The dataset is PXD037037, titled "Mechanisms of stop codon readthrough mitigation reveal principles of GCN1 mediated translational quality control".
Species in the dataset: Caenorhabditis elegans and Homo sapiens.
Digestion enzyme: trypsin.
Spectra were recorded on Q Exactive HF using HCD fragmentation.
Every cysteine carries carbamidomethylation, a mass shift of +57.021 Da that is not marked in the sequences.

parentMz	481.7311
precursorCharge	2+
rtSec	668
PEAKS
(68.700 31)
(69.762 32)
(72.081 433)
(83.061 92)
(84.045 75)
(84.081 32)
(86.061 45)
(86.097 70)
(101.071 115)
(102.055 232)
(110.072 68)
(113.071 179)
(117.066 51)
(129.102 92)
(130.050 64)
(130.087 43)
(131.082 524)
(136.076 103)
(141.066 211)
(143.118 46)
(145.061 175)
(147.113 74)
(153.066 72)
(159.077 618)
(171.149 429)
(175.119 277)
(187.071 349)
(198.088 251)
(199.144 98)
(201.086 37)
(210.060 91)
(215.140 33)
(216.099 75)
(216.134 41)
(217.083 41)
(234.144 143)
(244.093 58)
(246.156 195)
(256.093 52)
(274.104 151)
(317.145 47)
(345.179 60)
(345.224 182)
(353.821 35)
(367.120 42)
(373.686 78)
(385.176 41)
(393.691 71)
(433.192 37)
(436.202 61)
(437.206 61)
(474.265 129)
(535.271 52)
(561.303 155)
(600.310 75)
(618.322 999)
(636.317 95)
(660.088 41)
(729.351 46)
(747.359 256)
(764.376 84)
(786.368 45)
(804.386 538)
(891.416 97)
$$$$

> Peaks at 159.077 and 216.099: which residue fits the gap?
Gap 57.022: glycine (G), residue mass 57.021.

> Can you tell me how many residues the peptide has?
It has 10 residues.

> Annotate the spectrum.
175.12 y1+ +R | 246.16 y2+ +A | 345.22 y3+ +V | 474.27 y4+ +E | 561.30 y5+ +S | 618.32 y6+ +G | 747.36 y7+ +E | 804.39 y8+ +G | 891.42 y9+ +S | 159.08 b2+ +AS | 216.10 b3+ +G | 600.31 y6-H2O+ | 729.35 y7-H2O+ | 786.37 y8-H2O+ | 393.69 y8-H2O++ | 437.21 y9-H2O++ | 141.07 b2-H2O+ | 198.09 b3-H2O+ | 131.08 a2+ | 117.07 internal SG-CO | 145.06 internal SG | 187.07 internal GE | 217.08 internal SE | 244.09 internal GEG | 256.09 internal SGE-H2O | 274.10 internal SGE | 72.08 Imm-V | 84.05 Imm-E-H2O | 102.06 Imm-E

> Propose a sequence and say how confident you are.
ASGEGSEVAR (confident, 99%)

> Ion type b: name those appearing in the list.
b2 and b3.